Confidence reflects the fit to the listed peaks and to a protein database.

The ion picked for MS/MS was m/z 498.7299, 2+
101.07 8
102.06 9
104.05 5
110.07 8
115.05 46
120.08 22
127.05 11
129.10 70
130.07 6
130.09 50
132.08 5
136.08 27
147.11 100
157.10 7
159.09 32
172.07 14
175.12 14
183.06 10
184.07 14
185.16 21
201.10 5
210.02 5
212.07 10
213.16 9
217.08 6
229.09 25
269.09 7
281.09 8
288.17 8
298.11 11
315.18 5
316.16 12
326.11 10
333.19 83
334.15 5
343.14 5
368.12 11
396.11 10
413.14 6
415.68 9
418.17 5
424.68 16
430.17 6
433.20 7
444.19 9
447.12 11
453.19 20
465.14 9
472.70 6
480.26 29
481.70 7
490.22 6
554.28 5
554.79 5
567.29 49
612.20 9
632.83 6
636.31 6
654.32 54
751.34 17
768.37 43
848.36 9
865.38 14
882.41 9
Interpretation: GGNNSSFWK
How sure: very high
Formula: C44H61N13O14 | Error: -0.8 ppm | Explained intensity: 68% | Bonds covered: 7 of 8 | Observed mass: 995.445 Da
Ion assignments: 147.11 -> y1 | 333.19 -> y2 | 129.10 -> y1-H2O | 654.32 -> y5 | 130.09 -> y1-NH3 | 567.29 -> y4 | 115.05 -> b2 | 768.37 -> y6 | 159.09 -> immonium W | 480.26 -> y3 | 229.09 -> b3 | 120.08 -> immonium F | 751.34 -> y6-NH3 | 865.38 -> y7-NH3 | 172.07 -> internal GN | 316.16 -> y2-NH3 | 326.11 -> b4-NH3 | 212.07 -> b3-NH3 | 882.41 -> y7 | 433.20 -> y7-NH3^2 | 430.17 -> b5 | 636.31 -> y5-H2O | 490.22 -> precursor-NH3^2 | 413.14 -> b5-NH3 | 334.15 -> internal FW | 343.14 -> b4 | 201.10 -> a3 | 315.18 -> y2-H2O

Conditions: The material is from Marchantia polymorpha. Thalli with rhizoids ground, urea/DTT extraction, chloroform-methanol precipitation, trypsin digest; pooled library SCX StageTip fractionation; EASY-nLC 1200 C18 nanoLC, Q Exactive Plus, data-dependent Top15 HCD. Experimental condition: run type: fraction series; material: thallus with rhizoids; pooled conditions: Tak-1, Tak-2, Mpfer-1, Mpmri-1; extract: strong cation exchange fractionation; fraction: SCX fraction 8. Proteins were cut into peptides with trypsin. The fragmentation method was HCD, and the measurements were made on Q Exactive Plus.